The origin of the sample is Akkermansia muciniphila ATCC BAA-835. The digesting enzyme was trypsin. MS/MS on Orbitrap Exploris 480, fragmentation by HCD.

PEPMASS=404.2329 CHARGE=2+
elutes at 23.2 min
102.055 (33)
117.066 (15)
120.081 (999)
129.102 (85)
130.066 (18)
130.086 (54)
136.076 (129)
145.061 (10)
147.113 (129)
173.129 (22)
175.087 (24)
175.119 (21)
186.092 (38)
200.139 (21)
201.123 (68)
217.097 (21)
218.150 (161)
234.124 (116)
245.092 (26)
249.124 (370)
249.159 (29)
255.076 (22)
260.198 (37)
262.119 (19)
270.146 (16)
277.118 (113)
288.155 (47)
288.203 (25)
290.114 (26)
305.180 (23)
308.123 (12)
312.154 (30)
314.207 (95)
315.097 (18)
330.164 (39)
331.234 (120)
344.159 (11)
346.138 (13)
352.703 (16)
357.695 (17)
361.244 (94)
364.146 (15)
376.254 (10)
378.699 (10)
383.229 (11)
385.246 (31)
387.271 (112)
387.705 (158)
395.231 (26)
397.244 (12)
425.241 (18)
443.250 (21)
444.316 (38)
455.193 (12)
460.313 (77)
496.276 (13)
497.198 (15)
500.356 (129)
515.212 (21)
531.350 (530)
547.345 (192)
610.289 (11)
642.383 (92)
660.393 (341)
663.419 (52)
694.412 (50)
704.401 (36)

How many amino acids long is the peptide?
7 amino acid residues.

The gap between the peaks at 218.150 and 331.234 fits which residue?
The spacing comes out at 113.084. That corresponds to leucine or isoleucine (L/I), residue mass 113.084.

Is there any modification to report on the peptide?
No reportable modification.

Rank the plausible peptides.
FESLLAK (very strong)

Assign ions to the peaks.
* 102.055 = immonium E
* 120.081 = immonium F
* 129.102 = y1-H2O
* 130.086 = y1-NH3
* 147.113 = y1
* 200.139 = y2-H2O
* 201.123 = y2-NH3
* 218.150 = y2
* 249.124 = a2
* 277.118 = b2
* 312.154 = int(ESL-H2O)
* 314.207 = y3-NH3
* 330.164 = int(ESL)
* 331.234 = y3
* 346.138 = b3-H2O
* 385.246 = int(SLLA)
* 395.231 = prec-H2O(2+)
* 443.250 = int(ESLL)
* 444.316 = y4
* 531.350 = y5
* 642.383 = y6-H2O
* 660.393 = y6

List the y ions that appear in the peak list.
y1, y2, y3, y4, y5 and y6.

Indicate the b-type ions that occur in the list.
b2.